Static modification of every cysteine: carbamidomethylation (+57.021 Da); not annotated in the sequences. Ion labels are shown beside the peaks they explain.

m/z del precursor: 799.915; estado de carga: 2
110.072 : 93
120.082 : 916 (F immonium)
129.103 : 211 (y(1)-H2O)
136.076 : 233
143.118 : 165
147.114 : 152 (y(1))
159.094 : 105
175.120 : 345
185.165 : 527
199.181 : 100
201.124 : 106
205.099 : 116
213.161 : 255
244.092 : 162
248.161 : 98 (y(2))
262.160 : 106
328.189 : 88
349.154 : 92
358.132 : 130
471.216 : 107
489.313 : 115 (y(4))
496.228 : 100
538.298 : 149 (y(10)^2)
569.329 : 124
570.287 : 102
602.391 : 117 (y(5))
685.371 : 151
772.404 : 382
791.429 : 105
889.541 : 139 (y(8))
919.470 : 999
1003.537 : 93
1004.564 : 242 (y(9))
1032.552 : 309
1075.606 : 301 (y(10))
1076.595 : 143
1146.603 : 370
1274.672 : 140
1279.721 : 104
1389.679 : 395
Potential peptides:
1) DGFGFADSTVLQLTK, probability 99%
Modified residues: none
Molecular formula: C72H111N17O24
Calculated monoisotopic mass: 1597.7988 Da
Neutral mass: 1597.815 Da

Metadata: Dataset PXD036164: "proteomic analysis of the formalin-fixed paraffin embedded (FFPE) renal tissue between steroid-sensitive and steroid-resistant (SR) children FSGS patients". The sample was obtained from Homo sapiens. The sample: material: kidney biopsy, formalin-fixed paraffin-embedded; clinical group: focal segmental glomerulosclerosis (children). Cleavage enzyme: trypsin. Acquisition: HCD on Q Exactive HF.